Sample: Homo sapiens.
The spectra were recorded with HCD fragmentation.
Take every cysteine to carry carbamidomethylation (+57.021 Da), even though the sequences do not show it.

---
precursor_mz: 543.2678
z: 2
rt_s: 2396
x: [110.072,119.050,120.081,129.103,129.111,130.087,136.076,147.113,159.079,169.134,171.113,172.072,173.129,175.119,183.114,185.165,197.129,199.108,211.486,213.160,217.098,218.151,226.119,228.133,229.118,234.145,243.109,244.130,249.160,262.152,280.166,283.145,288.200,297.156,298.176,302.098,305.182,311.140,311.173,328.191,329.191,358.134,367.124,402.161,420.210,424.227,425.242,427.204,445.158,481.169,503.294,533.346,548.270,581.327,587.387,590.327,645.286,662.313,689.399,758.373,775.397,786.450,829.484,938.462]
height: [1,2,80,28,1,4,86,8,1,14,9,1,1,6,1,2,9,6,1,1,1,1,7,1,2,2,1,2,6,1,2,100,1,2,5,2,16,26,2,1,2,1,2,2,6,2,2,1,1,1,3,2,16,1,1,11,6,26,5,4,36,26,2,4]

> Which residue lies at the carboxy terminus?
That is lysine (K).

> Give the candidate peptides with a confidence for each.
#1 FYLNGADSAK (prob. 0.99)

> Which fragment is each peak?
- 120.081: immonium F
- 129.103: y1-H2O+
- 130.087: y1-NH3+
- 136.076: immonium Y
- 147.113: y1+
- 159.079: SA internal
- 172.072: NG internal
- 218.151: y2+
- 228.133: LN internal
- 243.109: NGA internal
- 283.145: a2+
- 305.182: y3+
- 311.140: b2+
- 358.134: NGAD internal
- 420.210: y4+
- 424.227: b3+
- 548.270: y6+
- 645.286: y7-NH3+
- 662.313: y7+
- 758.373: y8-NH3+
- 775.397: y8+
- 938.462: y9+

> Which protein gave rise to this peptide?
Beta-2-glycoprotein 1 (APOH, P02749), residues 114 to 123.